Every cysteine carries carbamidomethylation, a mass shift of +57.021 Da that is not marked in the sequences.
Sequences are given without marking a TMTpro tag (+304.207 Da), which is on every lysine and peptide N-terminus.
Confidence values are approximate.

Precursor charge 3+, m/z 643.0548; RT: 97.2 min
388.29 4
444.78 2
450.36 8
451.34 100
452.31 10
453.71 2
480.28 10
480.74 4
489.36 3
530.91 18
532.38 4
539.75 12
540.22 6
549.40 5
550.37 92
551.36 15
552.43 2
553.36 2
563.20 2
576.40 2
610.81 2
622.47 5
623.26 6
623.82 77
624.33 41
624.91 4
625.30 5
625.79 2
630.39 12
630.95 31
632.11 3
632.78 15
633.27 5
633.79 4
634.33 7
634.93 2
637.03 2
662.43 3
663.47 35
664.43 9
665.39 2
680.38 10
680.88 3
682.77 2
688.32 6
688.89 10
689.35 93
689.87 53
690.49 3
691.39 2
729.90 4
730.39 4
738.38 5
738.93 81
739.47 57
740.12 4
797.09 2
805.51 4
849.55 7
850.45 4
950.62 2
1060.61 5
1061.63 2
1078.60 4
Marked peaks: b(7)-H2O^2 = 444.78; y(1) = 451.34; y(1)+i = 452.31; b(8)-H2O^2 = 480.28; b(8)^2 = 489.36; b(9)-H2O^2 = 530.91; y(2)-H2O = 532.38; b(9)^2 = 539.75; y(2) = 550.37; y(2)+i = 551.36; b(3) = 576.40; b(10)^2 or y(9)^2 = 632.78; y(3) = 663.47; y(3)+i = 664.43; b(11)-H2O^2 = 680.38; b(11)^2 = 689.35; b(12)^2 = 738.93; b(6) = 805.51; y(4) = 849.55; y(4)+i = 850.45; y(5) = 950.62; b(9)-H2O = 1060.61; b(9)-H2O+i = 1061.63; b(9) = 1078.60
Best match: ATVSAATATWLVK - 99%
Modified residues: only the fixed ones
Molecular formula: C76[13C]14H149N17[15N]4O24
Monoisotopic mass: 1926.1435 Da
Precursor error: -0.5 ppm
Backbone bonds with an ion: 7 of 12
Protein match: RUS family member 1 (RUSF1, Q96GQ5)
Protein positions: 126-138
Measured neutral mass: 1926.143 Da

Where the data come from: Sample origin: Homo sapiens. Sample details: strain: Ramos; material: cells; extract: streptavidin enrichment of probe-labelled proteins (protein-directed ABPP); method: TMT multiplex, MS3, Orbitrap; multiplexed conditions: DMSO or competitors FWG-1A, FWG-1B, FWG-2A, FWG-2B (50 µM, 3 h) followed by alkyne probes FWG-3A, FWG-3B, FWG-4A, FWG-4B (10 µM, 1 h); fraction: 01. Digestion was done with trypsin. Fragmentation mode: CID. Fragment tolerance: 0.5 m/z.